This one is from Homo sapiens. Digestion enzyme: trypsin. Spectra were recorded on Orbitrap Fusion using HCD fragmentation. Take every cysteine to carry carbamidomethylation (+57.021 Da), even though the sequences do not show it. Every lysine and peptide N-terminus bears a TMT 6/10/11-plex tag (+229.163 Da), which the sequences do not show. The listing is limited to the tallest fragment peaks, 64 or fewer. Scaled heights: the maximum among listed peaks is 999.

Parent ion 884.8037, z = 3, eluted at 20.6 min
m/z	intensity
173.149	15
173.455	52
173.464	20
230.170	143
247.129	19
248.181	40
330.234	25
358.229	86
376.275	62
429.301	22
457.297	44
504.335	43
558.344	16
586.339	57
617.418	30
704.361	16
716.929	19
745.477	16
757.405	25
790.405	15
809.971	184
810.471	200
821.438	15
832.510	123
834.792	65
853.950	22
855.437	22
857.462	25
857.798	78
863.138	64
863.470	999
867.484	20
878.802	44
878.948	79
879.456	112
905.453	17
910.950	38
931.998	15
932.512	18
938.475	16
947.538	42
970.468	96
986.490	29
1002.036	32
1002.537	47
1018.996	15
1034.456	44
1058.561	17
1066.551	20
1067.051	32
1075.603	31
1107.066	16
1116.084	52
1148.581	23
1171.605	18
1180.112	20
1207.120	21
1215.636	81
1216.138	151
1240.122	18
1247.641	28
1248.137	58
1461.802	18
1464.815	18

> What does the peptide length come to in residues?
16 residues.

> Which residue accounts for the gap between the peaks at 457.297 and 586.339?
The step is 129.042; glutamate (E) has residue mass 129.043 and matches it.

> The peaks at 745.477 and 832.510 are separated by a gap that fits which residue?
Gap of 87.033 observed, consistent with residue mass 87.032 for serine (S).

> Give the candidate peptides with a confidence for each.
QVEGM[+15.9949]EDWKQDSQLQK
Confidence: almost certain, 99%
Alternatives: none found

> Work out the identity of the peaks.
ion	m/z
tag ion	230.170
a1	330.234
b1	358.229
y1	376.275
a2	429.301
b2	457.297
y2	504.335
a3	558.344
b3	586.339
y3	617.418
y8 2+	716.929
y4	745.477
b5	790.405
y9 2+	809.971
y9 2+ M+1	810.471
y5	832.510
b6-CH4SO	855.437
parent-CH4SO 3+	863.470
y10 2+	867.484
parent-H2O 3+	878.802
b11 2+	910.950
y11 2+	931.998
y6	947.538
b7-CH4SO	970.468
b7	1034.456
y7-NH3	1058.561
y7	1075.603

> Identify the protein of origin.
Zinc-alpha-2-glycoprotein (AZGP1, P25311), residues 76 to 91.

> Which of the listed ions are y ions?
y1, y2, y3, y4, y5, y6, y7, y8, y9, y10 and y11.